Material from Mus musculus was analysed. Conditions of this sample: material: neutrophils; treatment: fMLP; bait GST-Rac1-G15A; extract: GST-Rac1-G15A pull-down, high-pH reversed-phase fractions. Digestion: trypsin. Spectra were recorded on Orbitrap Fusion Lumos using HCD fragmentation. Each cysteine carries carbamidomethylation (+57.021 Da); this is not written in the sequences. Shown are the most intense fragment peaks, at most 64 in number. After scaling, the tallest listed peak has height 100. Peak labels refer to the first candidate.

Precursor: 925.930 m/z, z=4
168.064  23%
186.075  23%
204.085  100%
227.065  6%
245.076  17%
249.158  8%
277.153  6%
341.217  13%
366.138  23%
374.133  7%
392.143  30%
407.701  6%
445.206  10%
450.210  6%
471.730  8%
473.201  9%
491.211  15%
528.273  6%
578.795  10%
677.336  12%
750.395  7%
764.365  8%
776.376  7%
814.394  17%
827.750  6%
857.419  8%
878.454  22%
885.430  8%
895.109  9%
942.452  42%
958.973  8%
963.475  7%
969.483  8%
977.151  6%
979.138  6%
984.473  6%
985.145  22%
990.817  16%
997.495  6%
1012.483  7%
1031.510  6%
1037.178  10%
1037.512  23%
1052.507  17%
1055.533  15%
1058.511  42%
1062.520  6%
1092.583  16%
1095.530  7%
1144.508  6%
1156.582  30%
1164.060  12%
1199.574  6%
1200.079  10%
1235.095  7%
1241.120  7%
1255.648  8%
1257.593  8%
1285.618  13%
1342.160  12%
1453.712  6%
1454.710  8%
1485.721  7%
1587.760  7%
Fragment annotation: 450.210 (y3); 677.336 (y5); 814.394 (y6); 407.701 (y6++); 885.430 (y7); 942.452 (y8); 471.730 (y8++); 1055.533 (y9); 528.273 (y9++); 1156.582 (y10); 578.795 (y10++); 1255.648 (y11); 1062.520 (y19++); 245.076 (b2); 392.143 (b3); 491.211 (b4); 776.376 (b7); 984.473 (b9); 1144.508 (b10); 1257.593 (b11); 750.395 (y6-CH4SO); 878.454 (y8-CH4SO); 1092.583 (y10-CH4SO); 227.065 (b2-H2O); 374.133 (b3-H2O); 473.201 (b4-H2O); 168.064 (HexNAc-2H2O); 186.075 (HexNAc-H2O); 204.085 (HexNAc); 366.138 (HexHexNAc); 990.817 (Y0+++); 1058.511 (Y1+++); 1485.721 (Y0++)
Plausible peptides:
1) EDFVLTAAHCLGSSIN(HexNAc2Hex2)VTLGAHNIQM(ox)R	90%
Share of listed intensity explained: 66%; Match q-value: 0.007; From protein: Cathepsin G (Ctsg, P28293); Residues: 56-82; Organism: Mus musculus; Measured neutral mass: 3699.691 Da; Order taken from the database: E1-D2, L5-A7, G12-N16, N23-I24, Q25-R27